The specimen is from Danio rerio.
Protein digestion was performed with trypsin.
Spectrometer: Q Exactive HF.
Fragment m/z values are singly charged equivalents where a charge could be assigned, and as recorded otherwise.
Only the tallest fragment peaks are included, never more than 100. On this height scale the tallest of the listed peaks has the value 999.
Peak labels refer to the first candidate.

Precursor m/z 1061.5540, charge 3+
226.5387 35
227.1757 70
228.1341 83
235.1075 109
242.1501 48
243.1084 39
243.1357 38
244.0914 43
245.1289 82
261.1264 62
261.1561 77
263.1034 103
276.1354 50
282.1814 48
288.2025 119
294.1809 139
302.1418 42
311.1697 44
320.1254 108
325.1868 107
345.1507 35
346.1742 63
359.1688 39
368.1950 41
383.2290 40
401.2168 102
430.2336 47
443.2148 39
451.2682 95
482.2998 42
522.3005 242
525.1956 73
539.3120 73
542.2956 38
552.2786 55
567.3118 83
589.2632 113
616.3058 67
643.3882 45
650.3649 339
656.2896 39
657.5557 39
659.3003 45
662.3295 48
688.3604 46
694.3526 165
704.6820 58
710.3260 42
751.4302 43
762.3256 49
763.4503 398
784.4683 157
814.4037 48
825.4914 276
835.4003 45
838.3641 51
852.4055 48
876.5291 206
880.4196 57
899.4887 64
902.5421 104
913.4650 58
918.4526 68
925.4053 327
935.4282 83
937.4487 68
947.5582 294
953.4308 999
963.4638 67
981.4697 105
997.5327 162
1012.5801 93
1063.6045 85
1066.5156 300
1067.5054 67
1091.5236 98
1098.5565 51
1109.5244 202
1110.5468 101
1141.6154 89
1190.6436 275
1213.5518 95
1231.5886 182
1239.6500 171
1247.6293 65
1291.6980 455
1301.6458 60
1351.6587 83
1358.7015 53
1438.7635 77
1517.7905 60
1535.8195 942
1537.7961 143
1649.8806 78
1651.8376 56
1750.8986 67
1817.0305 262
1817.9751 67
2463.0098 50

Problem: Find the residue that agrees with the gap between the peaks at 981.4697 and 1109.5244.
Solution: Taking the difference yields 128.0547, in agreement with glutamine (Q), residue mass 128.0586.

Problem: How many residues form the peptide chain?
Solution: A total of 28 residues.

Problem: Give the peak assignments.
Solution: {"internal-AIG": 242.1501, "y2": 288.2025, "b4-H2O": 311.1697, "internal-PFT": 346.1742, "internal-NPF": 359.1688, "b5": 430.2336, "y3": 451.2682, "y4": 522.3005, "internal-PFTQD": 589.2632, "y5": 650.3649, "y6": 763.4503, "b8-NH3": 835.4003, "y7": 876.5291, "y8": 947.5582, "b9-H2O": 963.4638, "b9": 981.4697, "b10-H2O": 1091.5236, "b10": 1109.5244, "y10": 1190.6436, "y11": 1291.6980, "b12-H2O": 1301.6458, "y12": 1438.7635, "y13-H2O": 1517.7905, "y13": 1535.8195, "y14": 1649.8806, "y15": 1750.8986}

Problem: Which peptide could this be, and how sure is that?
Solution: SAIGTFFQEQPLLTNPFTQDALLQAYLR - secure, 99%

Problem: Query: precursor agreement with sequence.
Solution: m/z calculated: 1061.5555. Resulting error: -1.5 ppm.